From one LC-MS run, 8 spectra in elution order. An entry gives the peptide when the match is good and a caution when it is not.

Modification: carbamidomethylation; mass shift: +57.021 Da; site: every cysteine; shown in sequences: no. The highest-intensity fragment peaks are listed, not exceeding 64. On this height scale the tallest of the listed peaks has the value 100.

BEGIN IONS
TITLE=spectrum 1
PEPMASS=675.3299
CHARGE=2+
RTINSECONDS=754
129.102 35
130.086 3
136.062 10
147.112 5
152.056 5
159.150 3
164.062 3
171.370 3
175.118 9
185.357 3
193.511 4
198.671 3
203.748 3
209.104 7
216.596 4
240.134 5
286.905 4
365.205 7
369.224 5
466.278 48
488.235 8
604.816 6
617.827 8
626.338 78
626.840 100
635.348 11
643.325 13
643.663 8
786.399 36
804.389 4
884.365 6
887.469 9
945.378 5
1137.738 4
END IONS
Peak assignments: 175.118 y1 +R | 369.224 y3 +PP | 466.278 y4 +P | 209.104 b2 +AH | 365.205 b3 +R | 884.365 b8 | 887.469 y9-98 | 786.399 b8-98 | 626.338 precursor-98(2+) | 626.840 precursor-98(2+) M+1
Hits:
* AHRPSAPS[Phospho]PPPR (confidence 85%)
* AHRPS[Phospho]APSPPPR (confidence 5%)
Positional isomers that this scan does not fully resolve.
Intensity explained: 65%

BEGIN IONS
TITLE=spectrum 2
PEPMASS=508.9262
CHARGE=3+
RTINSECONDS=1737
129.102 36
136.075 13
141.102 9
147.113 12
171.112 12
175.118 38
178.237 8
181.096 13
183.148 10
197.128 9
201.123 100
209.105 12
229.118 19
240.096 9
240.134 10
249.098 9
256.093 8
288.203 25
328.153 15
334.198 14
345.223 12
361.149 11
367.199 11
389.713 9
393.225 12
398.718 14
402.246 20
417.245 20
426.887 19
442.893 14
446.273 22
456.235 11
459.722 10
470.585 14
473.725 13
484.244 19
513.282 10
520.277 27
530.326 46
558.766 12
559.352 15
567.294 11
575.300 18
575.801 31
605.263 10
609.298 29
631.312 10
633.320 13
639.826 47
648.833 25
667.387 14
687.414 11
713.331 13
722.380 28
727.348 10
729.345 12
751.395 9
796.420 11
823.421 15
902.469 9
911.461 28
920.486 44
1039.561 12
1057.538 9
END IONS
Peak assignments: 175.118 y1 +R | 288.203 y2 +L | 417.245 y3 +E | 530.326 y4 +L | 667.387 y5 +H | 334.198 y5(2+) | 796.420 y6 +E | 398.718 y6(2+) | 911.461 y7 +D | 456.235 y7(2+) | 1039.561 y8 +K | 520.277 y8(2+) | 648.833 y10(2+) +EQ | 470.585 y11(3+) +L | 229.118 b2 +DL | 729.345 b6 | 389.713 y6-18(2+) | 575.300 y9-18(2+) | 575.801 y9-17(2+) | 639.826 y10-18(2+) | 201.123 a2
Hits:
* DLEQKDEHLELR (confidence 99%)
Intensity explained: 47%
Likely co-fragmented peptide: VCHAHPTLSEAFR (3+, m/z 508.92): 393.225 y3 | 605.263 b5 | 609.298 y5 | 722.380 y6 | 920.486 y8 | 1057.538 y9

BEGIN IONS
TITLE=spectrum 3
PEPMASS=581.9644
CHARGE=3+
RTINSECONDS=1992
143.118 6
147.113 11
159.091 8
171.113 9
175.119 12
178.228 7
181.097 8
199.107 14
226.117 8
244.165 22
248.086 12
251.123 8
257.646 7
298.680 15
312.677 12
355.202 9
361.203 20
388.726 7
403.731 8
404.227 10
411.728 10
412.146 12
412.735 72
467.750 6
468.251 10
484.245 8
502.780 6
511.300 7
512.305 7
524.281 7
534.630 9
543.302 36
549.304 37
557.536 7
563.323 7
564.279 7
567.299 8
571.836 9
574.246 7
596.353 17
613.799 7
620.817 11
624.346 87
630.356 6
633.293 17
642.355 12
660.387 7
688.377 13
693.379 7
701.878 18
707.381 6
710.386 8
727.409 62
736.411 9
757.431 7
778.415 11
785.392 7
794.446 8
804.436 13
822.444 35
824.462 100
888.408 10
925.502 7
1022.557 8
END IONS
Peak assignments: 147.113 y1 +K | 244.165 y2 +P | 630.356 y5 +TRE | 727.409 y6 +P | 824.462 y7 +P | 412.735 y7(2+) | 925.502 y8 +T | 1022.557 y9 +P | 511.300 y4-18 | 710.386 y6-17 | 403.731 y7-18(2+) | 502.780 y9-18(2+) | 624.346 b6-98 | 312.677 b6-98(2+) | 361.203 b7-98(2+) | 822.444 b8-98 | 411.728 b8-98(2+) | 701.878 b13-98(2+) | 549.304 precursor-98(3+) | 171.113 TP-28 internal | 181.097 TP-18 internal | 199.107 TP internal
Hits:
* S[Phospho]RTPSLPTPPTREPK (confidence 75%)
* SRT[Phospho]PSLPTPPTREPK (confidence 10%)
* SRTPS[Phospho]LPTPPTREPK (confidence 10%)
Positional isomers that this scan does not fully resolve.

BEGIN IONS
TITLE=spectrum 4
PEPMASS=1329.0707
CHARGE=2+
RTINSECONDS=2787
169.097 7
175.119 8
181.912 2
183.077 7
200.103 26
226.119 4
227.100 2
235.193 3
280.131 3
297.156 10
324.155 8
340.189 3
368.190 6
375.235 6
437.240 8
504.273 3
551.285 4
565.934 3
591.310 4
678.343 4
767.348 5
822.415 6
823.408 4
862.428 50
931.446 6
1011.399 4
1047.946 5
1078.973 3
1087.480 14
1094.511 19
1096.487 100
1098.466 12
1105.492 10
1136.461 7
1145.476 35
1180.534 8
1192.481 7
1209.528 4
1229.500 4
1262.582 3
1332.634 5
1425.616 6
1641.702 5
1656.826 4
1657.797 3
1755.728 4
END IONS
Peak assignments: 175.119 y1 +R | 375.235 y3 +TV | 504.273 y4 +E | 591.310 y5 +S | 678.343 y6 +S | 862.428 y8 +PS | 1192.481 y10 +YS[Phospho] | 1145.476 y20(2+) | 1229.500 y22(2+) +PA | 200.103 b2 +AQ | 297.156 b3 +P | 368.190 b4 +A | 931.446 y9-98 | 1011.399 y9-18 | 1094.511 y10-98 | 1209.528 y11-98 | 1425.616 y13-98 | 1641.702 y15-98 | 1755.728 y16-98 | 1047.946 y19-98(2+) | 1096.487 y20-98(2+) | 1136.461 y20-18(2+) | 1180.534 y22-98(2+) | 183.077 b2-17 | 280.131 b3-17 | 169.097 PA internal | 226.119 QP internal | 324.155 PPE internal | 340.189 PEL internal | 437.240 PPEL internal | 551.285 PPELN internal
Hits:
* AQPAPPELNSESEDYS[Phospho]PSSSETVR (confidence 99%)
Intensity explained: 82%

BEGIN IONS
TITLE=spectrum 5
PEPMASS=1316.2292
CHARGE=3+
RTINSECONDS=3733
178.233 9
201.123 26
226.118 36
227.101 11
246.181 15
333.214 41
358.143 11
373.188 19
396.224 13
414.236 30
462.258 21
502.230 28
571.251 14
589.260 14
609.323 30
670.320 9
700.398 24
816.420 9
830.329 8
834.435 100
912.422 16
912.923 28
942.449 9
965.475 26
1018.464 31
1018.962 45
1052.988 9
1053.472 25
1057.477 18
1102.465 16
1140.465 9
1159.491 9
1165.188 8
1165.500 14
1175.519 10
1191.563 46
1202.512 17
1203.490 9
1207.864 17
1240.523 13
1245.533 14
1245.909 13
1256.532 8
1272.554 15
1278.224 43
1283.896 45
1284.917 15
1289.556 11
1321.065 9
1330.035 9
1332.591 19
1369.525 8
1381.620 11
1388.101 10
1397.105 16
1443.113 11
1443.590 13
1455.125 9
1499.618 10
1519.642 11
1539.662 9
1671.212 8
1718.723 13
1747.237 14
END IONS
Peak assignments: 246.181 y2 +VK | 333.214 y3 +S | 462.258 y4 +E | 609.323 y5 +F | 834.435 y7 +PQ | 965.475 y8 +M | 1191.563 y10 +PE | 1539.662 y13 +CST | 912.422 y16(2+) +RGA | 1018.464 y18(2+) +PD | 1159.491 y20(2+) +DS[Phospho] | 414.236 b4 | 942.449 b9 | 1057.477 b10 +D | 1140.465 b21(2+) | 816.420 y7-18 | 1052.988 y19-98(2+) | 396.224 b4-18 | 1256.532 b12-17 | 201.123 a2 | 226.118 PQ internal | 227.101 PE internal | 358.143 PEM internal | 373.188 PQF internal | 502.230 PQFE internal | 589.260 PQFES internal | 912.923 y16(2+) M+1 | 1018.962 y18(2+) M+1
Hits:
* DLKGPSSQEDESGGLEDS[Phospho]PDRGACSTPEMPQFESVK (confidence 85%)
* DLKGPSSQEDES[Phospho]GGLEDSPDRGACSTPEMPQFESVK (confidence 5%)
Positional isomers that this scan does not fully resolve.
Intensity explained: 56%

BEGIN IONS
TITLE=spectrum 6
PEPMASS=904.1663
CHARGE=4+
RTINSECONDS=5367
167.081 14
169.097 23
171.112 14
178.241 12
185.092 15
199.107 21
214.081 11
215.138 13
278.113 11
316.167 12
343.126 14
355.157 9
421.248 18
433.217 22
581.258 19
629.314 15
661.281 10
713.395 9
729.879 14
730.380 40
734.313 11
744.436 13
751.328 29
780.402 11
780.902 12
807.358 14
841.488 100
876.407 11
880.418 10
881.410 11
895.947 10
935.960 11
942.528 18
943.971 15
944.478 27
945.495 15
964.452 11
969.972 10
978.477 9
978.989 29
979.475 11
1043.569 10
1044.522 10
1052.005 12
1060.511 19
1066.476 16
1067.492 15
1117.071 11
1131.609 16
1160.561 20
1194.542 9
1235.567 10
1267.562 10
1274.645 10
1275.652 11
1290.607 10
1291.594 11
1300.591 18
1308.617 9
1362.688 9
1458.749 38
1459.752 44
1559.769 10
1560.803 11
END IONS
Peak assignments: 744.436 y7 | 841.488 y8 +P | 421.248 y8(2+) | 942.528 y9 +T | 1043.569 y10 +T | 1274.645 y13 +GSS | 1458.749 y15 +PS | 729.879 y15(2+) | 780.402 y16(2+) +T | 943.971 y19(2+) +PTE | 751.328 b7 | 1066.476 b10 +PAF | 629.314 y13-17(2+) | 978.477 y20-98(2+) | 214.081 b3-18 | 343.126 b4-18 | 734.313 b7-17 | 316.167 PAF internal | 780.902 y16(2+) M+1 | 944.478 y19(2+) M+1 | 1275.652 y13 M+1 | 1459.752 y15 M+1
Hits:
* SGSEYNLPAFMSLYS[Phospho]PTETPSGSSTTPSSGRPLK (confidence 80%)
* SGSEYNLPAFMSLY[Phospho]SPTETPSGSSTTPSSGRPLK (confidence 5%)
Positional isomers that this scan does not fully resolve.

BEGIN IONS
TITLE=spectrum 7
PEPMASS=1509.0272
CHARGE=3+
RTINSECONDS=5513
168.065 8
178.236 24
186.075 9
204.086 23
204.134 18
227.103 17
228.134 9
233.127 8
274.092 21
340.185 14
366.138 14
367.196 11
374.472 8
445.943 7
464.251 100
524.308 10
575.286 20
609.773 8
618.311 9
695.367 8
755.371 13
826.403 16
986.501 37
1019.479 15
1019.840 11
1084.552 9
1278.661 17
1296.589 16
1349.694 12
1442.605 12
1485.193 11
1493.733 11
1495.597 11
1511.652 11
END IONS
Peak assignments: 204.134 y2 +GK | 367.196 y3 +Y | 464.251 y4 +P | 755.371 y6 +YQ | 826.403 y7 +A | 1278.661 y11 | 1349.694 y12 +A | 575.286 y5-17 | 1485.193 y26-17(2+) | 340.185 PEI internal | 524.308 PEIIA internal
Hits:
* ITDFGMCKENVFPGSTTRTFCGT[Phospho]PDYIAPEIIAYQPYGK (confidence 20%)
* IT[Phospho]DFGMCKENVFPGSTTRTFCGTPDYIAPEIIAYQPYGK (confidence 10%)
* ITDFGMCKENVFPGS[Phospho]TTRTFCGTPDYIAPEIIAYQPYGK (confidence 10%)
* ITDFGMCKENVFPGSTTRT[Phospho]FCGTPDYIAPEIIAYQPYGK (confidence 5%)
Positional isomers that this scan does not fully resolve.

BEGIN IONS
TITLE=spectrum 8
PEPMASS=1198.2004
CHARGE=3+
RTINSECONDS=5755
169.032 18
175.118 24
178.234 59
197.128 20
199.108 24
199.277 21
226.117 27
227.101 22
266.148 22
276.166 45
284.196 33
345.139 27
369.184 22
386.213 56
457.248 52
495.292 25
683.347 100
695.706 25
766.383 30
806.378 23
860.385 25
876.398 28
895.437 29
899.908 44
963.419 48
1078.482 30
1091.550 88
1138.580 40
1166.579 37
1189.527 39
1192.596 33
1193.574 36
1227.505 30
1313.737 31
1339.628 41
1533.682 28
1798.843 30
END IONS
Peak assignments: 175.118 y1 +R | 386.213 y3 +PN | 457.248 y4 +A | 683.347 y6 +PE | 1189.527 y10 | 369.184 y3-17 | 766.383 y7-98 | 895.437 y8-98 | 1091.550 y10-98 | 1192.596 y11-98 | 1533.682 y13-17 | 860.385 y15-17(2+) | 197.128 b2-18 | 199.108 TP internal | 227.101 PE internal | 345.139 SQE internal
Hits:
* LTYSQETCENLQEM[Oxidation]LGELFTPVET[Phospho]PEAPNR (confidence 90%)
Intensity explained: 47%

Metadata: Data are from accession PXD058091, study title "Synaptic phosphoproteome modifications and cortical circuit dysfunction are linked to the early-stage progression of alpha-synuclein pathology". Sample origin: Mus musculus. Recorded for this sample: strain: C57; material: sensorimotor cortex homogenate; treatment: alpha-synuclein preformed fibrils; time: 3 months post-injection; extract: phosphopeptide enrichment (PolyMAC). The sample was digested using trypsin. Instrument = Orbitrap Fusion Lumos; fragmentation = HCD.